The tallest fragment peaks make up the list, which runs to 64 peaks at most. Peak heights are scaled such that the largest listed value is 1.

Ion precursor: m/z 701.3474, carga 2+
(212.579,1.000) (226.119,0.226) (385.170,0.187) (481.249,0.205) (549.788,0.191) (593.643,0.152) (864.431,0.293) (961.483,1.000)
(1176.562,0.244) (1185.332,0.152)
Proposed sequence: PQSQPPHSSPSPR (strong)
Monoisotopic mass: 1400.6797 Da | Backbone bonds with an ion: 3 of 12 | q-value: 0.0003 | Observed mass: 1400.680 Da | Residues whose order the peaks leave open: P1-Q2, S3-Q4, P6-R13
Identified fragments: {"b2": 226.119, "y9++": 481.249, "y8": 864.431, "y9": 961.483, "y11": 1176.562}

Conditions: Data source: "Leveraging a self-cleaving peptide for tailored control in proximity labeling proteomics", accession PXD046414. The specimen is from Homo sapiens. The sample: material: cells; extract: streptavidin pull-down of biotinylated proteins. The sample was digested using trypsin. Spectra from Q Exactive HF. Where isotope peaks gave a fragment's charge, it was converted to its singly charged m/z.